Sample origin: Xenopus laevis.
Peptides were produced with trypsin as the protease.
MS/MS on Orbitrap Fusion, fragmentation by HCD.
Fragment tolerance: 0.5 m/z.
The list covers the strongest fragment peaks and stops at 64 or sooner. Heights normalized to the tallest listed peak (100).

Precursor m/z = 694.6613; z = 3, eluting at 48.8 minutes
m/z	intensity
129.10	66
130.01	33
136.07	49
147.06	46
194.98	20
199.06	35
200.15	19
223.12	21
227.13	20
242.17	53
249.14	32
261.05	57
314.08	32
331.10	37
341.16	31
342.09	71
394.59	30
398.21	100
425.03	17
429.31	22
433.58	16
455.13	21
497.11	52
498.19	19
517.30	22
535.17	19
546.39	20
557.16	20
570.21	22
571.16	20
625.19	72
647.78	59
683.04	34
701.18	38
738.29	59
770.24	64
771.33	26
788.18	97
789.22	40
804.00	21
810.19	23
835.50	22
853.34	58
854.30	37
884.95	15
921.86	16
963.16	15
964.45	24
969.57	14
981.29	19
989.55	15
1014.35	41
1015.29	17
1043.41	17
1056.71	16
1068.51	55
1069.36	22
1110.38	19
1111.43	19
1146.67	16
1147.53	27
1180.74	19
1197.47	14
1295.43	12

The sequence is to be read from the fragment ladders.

Precursor m/z 694.6613, charge 3+, neutral mass 2080.962 Da.

y ladder as read from the C-terminus, with water plus a proton (19.018) as the base:
y1 147.06: +128.04 = K/Q
y? 261.05: +113.99 = possibly N, or G + G
y? 398.21: +137.16 = H
y? 497.11: +98.90 = V
y? 625.19: +128.08 = K/Q
y? 738.29: +113.10 = L/I
y? 853.34: +115.05 = D
y? 981.29: +127.95 = K/Q
y? 1068.51: +87.22 = S
y? 1197.47: +128.96 = E
From the end of the y ladder to the whole peptide (MH+): 884.50 = residues left unassigned

b series, read from the N-terminus, starting from a proton (1.007):
b? 342.09: +341.08 = residues left unassigned
b? 455.13: +113.04 = L/I
b? 570.21: +115.08 = D
b? 701.18: +130.97 = M
b? 788.18: +87.00 = S
b? 1014.35: +226.17 = possibly E + P, or L/I + L/I

From b 788.18, y 1197.47 and the neutral mass: 97.33 = P

Partial sequence: [341.08]LDMSPES(K/Q)DL(K/Q)VH[113.99](K/Q). L is written for L/I.

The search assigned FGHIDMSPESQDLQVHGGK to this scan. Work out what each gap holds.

341.08 = FGH (calculated 341.149)
113.99 = GG (calculated 114.043)
The peptide's calculated mass is 2080.964 Da.

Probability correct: 99%
Identified fragments: 147.06: y1; 249.14: y5++; 261.05: y3; 314.08: a3; 342.09: b3; 394.59: b7++; 398.21: y4; 455.13: b4; 497.11: y5; 498.19: y5 M+1; 535.17: y10++; 570.21: b5; 625.19: y6; 647.78: y12++; 701.18: b6; 738.29: y7; 770.24: b7-H2O; 771.33: b7-H2O M+1; 788.18: b7; 789.22: b7 M+1; 853.34: y8; 854.30: y8 M+1; 981.29: y9; 1014.35: b9; 1015.29: b9 M+1; 1068.51: y10; 1069.36: y10 M+1; 1197.47: y11